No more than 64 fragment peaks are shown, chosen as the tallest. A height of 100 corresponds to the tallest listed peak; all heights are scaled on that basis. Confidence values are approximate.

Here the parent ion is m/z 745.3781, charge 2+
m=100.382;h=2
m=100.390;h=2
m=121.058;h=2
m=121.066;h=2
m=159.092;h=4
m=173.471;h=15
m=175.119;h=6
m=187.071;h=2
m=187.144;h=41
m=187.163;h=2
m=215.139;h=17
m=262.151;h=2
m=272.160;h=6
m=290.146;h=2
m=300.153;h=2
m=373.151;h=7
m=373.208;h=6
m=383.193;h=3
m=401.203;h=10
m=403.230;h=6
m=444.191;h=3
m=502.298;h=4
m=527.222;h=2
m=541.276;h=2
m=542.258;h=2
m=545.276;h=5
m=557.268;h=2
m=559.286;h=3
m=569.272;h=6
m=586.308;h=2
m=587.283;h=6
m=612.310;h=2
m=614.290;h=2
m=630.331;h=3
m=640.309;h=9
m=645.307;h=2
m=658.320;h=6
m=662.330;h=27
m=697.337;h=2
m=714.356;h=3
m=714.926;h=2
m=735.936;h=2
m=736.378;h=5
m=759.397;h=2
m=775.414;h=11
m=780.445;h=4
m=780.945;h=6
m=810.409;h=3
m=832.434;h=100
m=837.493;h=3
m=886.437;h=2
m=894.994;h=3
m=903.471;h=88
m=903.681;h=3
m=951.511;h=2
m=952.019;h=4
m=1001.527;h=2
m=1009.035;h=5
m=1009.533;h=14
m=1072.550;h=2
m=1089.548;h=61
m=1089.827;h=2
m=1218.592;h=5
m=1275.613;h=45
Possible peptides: {"TLGEWAGLC[+57.0215]VLDR": "very high, 99%"}
Modified residues: carbamidomethylation on C9
Formula: C65H104N18O20S
Mass error: +1.4 ppm
Matched intensity: 82%
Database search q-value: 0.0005
From protein: 40S ribosomal protein S12 (rps12, B6K3S1)
Protein positions: 100-112
Protein's organism: Schizosaccharomyces japonicus
Precursor neutral mass: 1488.742 Da
Labelled peaks: 832.434 -> y(7), 903.471 -> y(8), 1089.548 -> y(9), 1275.613 -> y(11), 187.144 -> a(2), 662.330 -> y(5), 215.139 -> b(2), 775.414 -> y(6), 401.203 -> b(4), 640.309 -> b(6)-H2O, 373.151 -> GEW internal, 272.160 -> b(3), 658.320 -> b(6), 587.283 -> b(5), 175.119 -> y(1), 373.208 -> a(4), 569.272 -> b(5)-H2O, 403.230 -> y(3), 736.378 -> precursor-H2O(2+), 545.276 -> y(9)(2+), 1218.592 -> y(10), 502.298 -> y(4), 159.092 -> imm. W, 559.286 -> a(5), 383.193 -> b(4)-H2O, 810.409 -> b(8)-H2O, 187.071 -> GE internal, 645.307 -> y(5)-NH3, 290.146 -> y(2), 300.153 -> LGE internal, 886.437 -> y(8)-NH3

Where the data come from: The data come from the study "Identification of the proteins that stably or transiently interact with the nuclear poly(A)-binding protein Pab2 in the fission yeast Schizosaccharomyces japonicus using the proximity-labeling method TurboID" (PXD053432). Material from Schizosaccharomyces japonicus was analysed. Recorded for this sample: material: vegetative cells; genotype: parental strain (untagged); treatment: no bait (parental control); extract: streptavidin enrichment of biotinylated proteins. The peptides come from proteins digested with trypsin. Instrument = Orbitrap Fusion; fragmentation = HCD.